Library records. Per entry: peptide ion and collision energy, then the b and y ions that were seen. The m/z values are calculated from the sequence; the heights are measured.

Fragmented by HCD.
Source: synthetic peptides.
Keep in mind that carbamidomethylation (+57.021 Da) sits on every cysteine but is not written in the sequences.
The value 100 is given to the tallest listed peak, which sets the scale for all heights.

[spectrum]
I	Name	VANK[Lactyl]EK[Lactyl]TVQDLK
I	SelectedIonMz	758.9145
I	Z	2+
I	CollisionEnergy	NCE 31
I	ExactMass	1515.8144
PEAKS
147.113   100 <y1>
171.113   69 <b2>
260.197   57 <y2>
285.156   38 <b3>
352.203   6 <y6++>
375.224   51 <y3>
458.243   15 <b7++>
485.272   40 <b4>
503.282   35 <y4>
602.351   22 <y5>
614.314   11 <b5>
616.840   12 <y9++>
673.862   18 <y10++>
703.398   57 <y6>
709.380   9 <y11++>
814.430   9 <b6>
903.515   64 <y7>
915.478   5 <b7>
1014.547   11 <b8>
1032.557   83 <y8>
1142.605   1 <b9>
1232.673   20 <y9>
1346.716   17 <y10>

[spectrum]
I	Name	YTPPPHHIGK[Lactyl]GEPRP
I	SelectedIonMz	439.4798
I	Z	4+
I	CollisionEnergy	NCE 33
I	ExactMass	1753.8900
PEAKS
116.071   4 <y1>
185.116   4 <y3++>
265.118   15 <b2>
272.172   22 <y2>
278.148   1 <y5++>
315.164   2 <b8+++>
369.224   100 <y3>
378.206   1 <y6++>
432.898   3 <y11+++>
463.259   1 <y8++>
465.249   13 <y12+++>
497.600   4 <y13+++>
498.267   5 <y4>
500.754   1 <b9++>
531.788   13 <y9++>
555.289   21 <y5>
600.318   19 <y10++>
600.812   14 <b10++>
648.844   26 <y11++>
697.370   35 <y12++>
755.405   4 <y6>
812.426   39 <y7>
925.510   19 <y8>
1062.569   19 <y9>
1199.628   3 <y10>
1200.616   4 <b10>

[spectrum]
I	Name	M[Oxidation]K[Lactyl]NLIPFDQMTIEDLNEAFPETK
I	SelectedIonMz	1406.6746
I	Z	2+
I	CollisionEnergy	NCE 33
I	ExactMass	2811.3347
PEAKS
147.113   8 <y1>
248.160   12 <y2>
348.159   90 <b2>
462.202   81 <b3>
474.256   59 <y4>
575.286   100 <b4>
621.324   13 <y5>
688.370   9 <b5>
692.361   6 <y6>
935.447   9 <y8>
1048.531   8 <y9>
1163.558   13 <y10>
1292.600   15 <y11>
1506.732   9 <y13>

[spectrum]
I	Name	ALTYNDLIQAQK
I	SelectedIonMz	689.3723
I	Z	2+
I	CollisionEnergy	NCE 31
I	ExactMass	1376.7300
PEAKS
147.113   100 <y1>
185.128   31 <b2>
275.171   17 <y2>
286.176   20 <b3>
346.208   21 <y3>
408.235   1 <y7++>
449.239   2 <b4>
474.267   18 <y4>
546.788   4 <y9++>
587.351   27 <y5>
597.312   1 <y10++>
678.309   4 <b6>
700.435   13 <y6>
815.462   25 <y7>
929.505   29 <y8>
1092.568   12 <y9>
1193.616   15 <y10>

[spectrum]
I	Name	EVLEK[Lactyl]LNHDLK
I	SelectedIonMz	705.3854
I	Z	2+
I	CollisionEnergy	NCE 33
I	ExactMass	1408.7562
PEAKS
147.113   36 <y1>
229.118   47 <b2>
260.197   100 <y2>
342.202   8 <b3>
375.224   11 <y3>
470.267   12 <y7++>
471.245   2 <b4>
512.283   21 <y4>
534.788   9 <y8++>
591.330   26 <y9++>
626.326   28 <y5>
671.361   3 <b5>
739.410   34 <y6>
939.526   41 <y7>
1035.547   7 <b8>
1068.568   42 <y8>
1150.574   11 <b9>
1181.652   34 <y9>
1263.658   4 <b10>